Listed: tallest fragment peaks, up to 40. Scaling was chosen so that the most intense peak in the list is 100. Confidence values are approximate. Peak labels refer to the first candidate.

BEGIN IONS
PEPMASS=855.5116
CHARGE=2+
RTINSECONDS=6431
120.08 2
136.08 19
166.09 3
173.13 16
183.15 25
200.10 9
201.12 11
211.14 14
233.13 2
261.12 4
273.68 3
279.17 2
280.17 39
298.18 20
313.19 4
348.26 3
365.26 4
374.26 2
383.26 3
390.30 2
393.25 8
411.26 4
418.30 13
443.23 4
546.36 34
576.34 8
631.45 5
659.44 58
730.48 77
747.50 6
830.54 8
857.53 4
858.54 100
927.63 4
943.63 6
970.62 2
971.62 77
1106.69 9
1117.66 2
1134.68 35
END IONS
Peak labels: 120.08 -> Imm-F; 136.08 -> Imm-Y; 166.09 -> y1; 173.13 -> internal IS-CO; 183.15 -> internal PI-CO; 200.10 -> internal AQ; 201.12 -> internal IS; 211.14 -> internal PI; 233.13 -> internal YP-CO; 261.12 -> internal YP; 279.17 -> y2; 280.17 -> internal PIS-H2O; 298.18 -> internal PIS; 313.19 -> internal QIA; 390.30 -> a1; 411.26 -> internal PISI; 418.30 -> b1; 546.36 -> b2; 576.34 -> y5; 631.45 -> a3; 659.44 -> b3; 730.48 -> b4; 830.54 -> a5; 858.54 -> b5; 943.63 -> a6; 971.62 -> b6; 1106.69 -> a7; 1117.66 -> b7-NH3; 1134.68 -> b7
Sequence: [+304.2071]-LQIAQLYPISIF - 99%
Modified residues: a TMTpro tag on the N-terminus
Calculated mass: 1709.0088 Da
Precursor error: -0.1 ppm
Explained intensity: 93%
Bonds covered: 9 of 11
Peptide ends: one end was not made by the enzyme

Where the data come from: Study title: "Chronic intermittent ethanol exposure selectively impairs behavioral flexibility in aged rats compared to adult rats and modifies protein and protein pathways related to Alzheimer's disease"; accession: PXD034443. Sampled organism(s): Rattus norvegicus. Sample details: material: hippocampus; time: aged (70 weeks old at start); tmt mix: ethanol gavage and water gavage rats; fraction: 23. The protein sample was treated with trypsin for digestion. The instrument was Q Exactive HF.